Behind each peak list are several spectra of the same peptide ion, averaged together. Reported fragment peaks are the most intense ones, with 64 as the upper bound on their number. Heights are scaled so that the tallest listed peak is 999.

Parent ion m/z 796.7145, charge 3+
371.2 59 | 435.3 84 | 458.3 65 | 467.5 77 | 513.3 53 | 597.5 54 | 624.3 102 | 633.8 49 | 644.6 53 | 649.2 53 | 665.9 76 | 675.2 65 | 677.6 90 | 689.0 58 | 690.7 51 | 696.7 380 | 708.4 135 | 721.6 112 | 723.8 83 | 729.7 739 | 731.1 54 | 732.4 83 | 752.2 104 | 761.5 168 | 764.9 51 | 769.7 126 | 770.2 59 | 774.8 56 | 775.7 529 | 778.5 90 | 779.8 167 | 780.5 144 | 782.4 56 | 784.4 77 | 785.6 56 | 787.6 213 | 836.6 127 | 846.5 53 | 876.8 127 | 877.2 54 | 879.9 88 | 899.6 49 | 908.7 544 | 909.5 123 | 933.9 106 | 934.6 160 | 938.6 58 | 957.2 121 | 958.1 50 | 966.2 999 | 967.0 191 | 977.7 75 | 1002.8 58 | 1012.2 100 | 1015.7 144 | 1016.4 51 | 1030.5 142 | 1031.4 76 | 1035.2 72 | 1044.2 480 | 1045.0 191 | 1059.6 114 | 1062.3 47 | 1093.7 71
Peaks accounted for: 435.3 -> y3; 458.3 -> b5; 649.2 -> y5; 665.9 -> y10++; 677.6 -> y17+++; 696.7 -> y18+++; 729.7 -> y19+++; 779.8 -> y12++; 836.6 -> y13++; 879.9 -> y14++; 908.7 -> y15++; 966.2 -> y16++; 977.7 -> b18++; 1015.7 -> y17++; 1030.5 -> y8; 1031.4 -> y8 M+1; 1044.2 -> y18++; 1093.7 -> y19++
Hits:
1. SDVGVDGSLVEHYPHFVDM[Oxidation]LR [secure]
Chemical formula: C105H158N28O34S
Matched intensity: 49%
Bonds covered: 12 of 20
Protein: Hexokinase-2 (hxk2, P50521)

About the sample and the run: Organism: Schizosaccharomyces pombe. Fragmentation type: CID. Expect fragment mass errors of up to 0.5 m/z.